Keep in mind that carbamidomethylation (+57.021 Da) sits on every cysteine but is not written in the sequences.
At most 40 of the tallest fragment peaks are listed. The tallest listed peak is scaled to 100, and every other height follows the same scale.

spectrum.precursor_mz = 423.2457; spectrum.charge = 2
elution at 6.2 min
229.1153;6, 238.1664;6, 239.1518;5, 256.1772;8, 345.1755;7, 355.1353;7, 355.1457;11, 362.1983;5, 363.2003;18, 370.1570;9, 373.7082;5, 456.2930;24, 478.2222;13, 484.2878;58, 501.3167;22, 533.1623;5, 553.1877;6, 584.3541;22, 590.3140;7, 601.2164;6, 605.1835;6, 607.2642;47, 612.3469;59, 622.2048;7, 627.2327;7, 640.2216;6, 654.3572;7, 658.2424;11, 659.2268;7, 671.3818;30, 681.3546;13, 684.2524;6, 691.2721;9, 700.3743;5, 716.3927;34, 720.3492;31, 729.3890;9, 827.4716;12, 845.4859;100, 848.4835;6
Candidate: VRVEQSK
Assignment confidence: 0.98
Molecular formula: C35H64N12O12
Theoretical neutral mass: 844.4767 Da
Mass error: +0.2 ppm
Explained intensity: 47%
Backbone bonds with an ion: 4 of 6
Source protein: Cobalt-zinc-cadmium resistance protein czcC (CCNA_02471, A0A0H3CAK6)
Residues the ladder does not order: V3-E4, S6-K7
Ion assignments:
* 238.1664 = b2-H2O+
* 239.1518 = b2-NH3+
* 256.1772 = b2+
* 345.1755 = y3-NH3+
* 373.7082 = y6++
* 456.2930 = a4+
* 484.2878 = b4+
* 584.3541 = a5+
* 590.3140 = y5+
* 612.3469 = b5+
* 729.3890 = y6-NH3+
* 845.4859 = precursor+

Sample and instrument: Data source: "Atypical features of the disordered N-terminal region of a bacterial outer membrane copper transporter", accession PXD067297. The biological material was derived from Caulobacter vibrioides NA1000. The proteins underwent trypsin digestion. Acquired on timsTOF Pro.